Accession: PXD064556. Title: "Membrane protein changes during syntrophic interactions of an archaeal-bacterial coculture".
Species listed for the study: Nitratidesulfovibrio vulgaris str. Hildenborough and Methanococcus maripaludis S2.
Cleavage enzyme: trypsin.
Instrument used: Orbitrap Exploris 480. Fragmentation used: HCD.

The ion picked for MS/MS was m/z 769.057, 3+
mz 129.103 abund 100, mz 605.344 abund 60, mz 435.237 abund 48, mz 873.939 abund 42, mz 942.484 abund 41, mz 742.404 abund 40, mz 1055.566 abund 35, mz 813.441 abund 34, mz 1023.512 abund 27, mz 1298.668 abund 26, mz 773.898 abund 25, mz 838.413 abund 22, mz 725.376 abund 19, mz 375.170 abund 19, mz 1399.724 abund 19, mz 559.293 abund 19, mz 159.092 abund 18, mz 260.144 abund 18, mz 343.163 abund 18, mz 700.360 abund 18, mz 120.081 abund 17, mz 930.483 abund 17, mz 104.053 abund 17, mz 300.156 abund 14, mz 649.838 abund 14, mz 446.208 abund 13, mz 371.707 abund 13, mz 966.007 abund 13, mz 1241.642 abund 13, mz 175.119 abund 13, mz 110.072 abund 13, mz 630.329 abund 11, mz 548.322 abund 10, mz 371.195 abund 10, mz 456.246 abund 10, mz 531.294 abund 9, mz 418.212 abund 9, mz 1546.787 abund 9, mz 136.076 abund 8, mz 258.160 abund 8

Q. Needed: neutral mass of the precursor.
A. 2304.149 Da, which is the difference m/z − 1.00728 multiplied by 3.

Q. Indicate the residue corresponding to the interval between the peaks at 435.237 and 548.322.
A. With a residue mass of 113.084, leucine or isoleucine (L/I) matches the gap of 113.085.

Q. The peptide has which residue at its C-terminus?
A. R (arginine).

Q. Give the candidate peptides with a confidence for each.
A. MKDALAEFTGWLEAHGLPYR (near certain, 99%)

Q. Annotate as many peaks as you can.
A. 175.119 = y1, 435.237 = y3, 548.322 = y4, 605.344 = y5, 742.404 = y6, 371.707 = y6^2+, 813.441 = y7, 942.484 = y8, 1055.566 = y9, 1241.642 = y10, 1298.668 = y11, 649.838 = y11^2+, 1399.724 = y12, 700.360 = y12^2+, 1546.787 = y13, 773.898 = y13^2+, 838.413 = y14^2+, 873.939 = y15^2+, 930.483 = y16^2+, 966.007 = y17^2+, 1023.512 = y18^2+, 260.144 = b2, 375.170 = b3, 446.208 = b4, 559.293 = b5, 630.329 = b6, 418.212 = y3-17, 531.294 = y4-17, 725.376 = y6-17, 300.156 = DAL internal, 371.195 = DALA internal, 104.053 = immonium M, 110.072 = immonium H, 120.081 = immonium F, 136.076 = immonium Y, 159.092 = immonium W

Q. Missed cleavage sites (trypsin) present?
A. 1 left uncut: after K2.

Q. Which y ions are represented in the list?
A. y1, y3, y4, y5, y6, y7, y8, y9, y10, y11, y12, y13, y14, y15, y16, y17 and y18.

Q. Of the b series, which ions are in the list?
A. b2, b3, b4, b5 and b6.

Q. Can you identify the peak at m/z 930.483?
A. The m/z 930.483 peak is y16^2+, meaning the last 16 residues (LAEFTGWLEAHGLPYR), charge 2+.